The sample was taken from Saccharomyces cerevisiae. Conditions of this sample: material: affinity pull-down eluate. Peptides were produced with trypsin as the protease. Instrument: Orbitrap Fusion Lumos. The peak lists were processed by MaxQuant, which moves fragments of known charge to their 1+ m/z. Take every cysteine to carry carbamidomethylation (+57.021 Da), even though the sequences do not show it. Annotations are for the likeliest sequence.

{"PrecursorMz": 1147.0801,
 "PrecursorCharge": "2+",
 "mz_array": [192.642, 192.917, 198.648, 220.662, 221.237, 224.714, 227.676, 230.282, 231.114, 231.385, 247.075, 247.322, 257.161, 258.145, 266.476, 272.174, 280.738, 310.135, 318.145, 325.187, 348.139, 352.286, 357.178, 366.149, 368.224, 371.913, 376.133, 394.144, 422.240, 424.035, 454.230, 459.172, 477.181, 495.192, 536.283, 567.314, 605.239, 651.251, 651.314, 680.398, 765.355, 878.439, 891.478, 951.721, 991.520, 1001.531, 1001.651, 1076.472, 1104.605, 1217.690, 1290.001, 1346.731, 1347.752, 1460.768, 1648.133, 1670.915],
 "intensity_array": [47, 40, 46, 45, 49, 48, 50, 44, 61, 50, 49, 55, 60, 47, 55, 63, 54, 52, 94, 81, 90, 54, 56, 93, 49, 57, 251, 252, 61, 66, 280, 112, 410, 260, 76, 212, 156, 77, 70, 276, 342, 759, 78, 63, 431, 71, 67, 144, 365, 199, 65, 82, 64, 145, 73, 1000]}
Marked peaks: 422.240 (y3 +FQK), 536.283 (y4 +N), 651.314 (y5 +D), 765.355 (y6 +N), 878.439 (y7 +L), 991.520 (y8 +I), 1104.605 (y9 +L), 1217.690 (y10 +I), 1346.731 (y11 +E), 1460.768 (y12 +N), 1670.915 (y14 +PI), 247.075 (b2 +(fo)-MS), 394.144 (b3 +F), 495.192 (b4 +T), 1076.472 (b9), 257.161 (y2-H2O), 258.145 (y2-NH3), 891.478 (y15-NH3^2+), 376.133 (b3-H2O), 477.181 (b4-H2O), 605.239 (b5-H2O), 366.149 (a3), 325.187 (PIN internal), 357.178 (INE internal), 454.230 (PINE internal), 567.314 (PINEI internal), 680.398 (PINEIL internal)
Suggested sequence: (fo)-MSFTQPINEILILNDNFQK
Reliability: probable
Formula: C103H161N25O32S | Calculated mass: 2292.1460 Da | Share of listed intensity explained: 78% | Bonds covered: 14 of 18 | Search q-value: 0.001 | Neutral mass: 2292.146 Da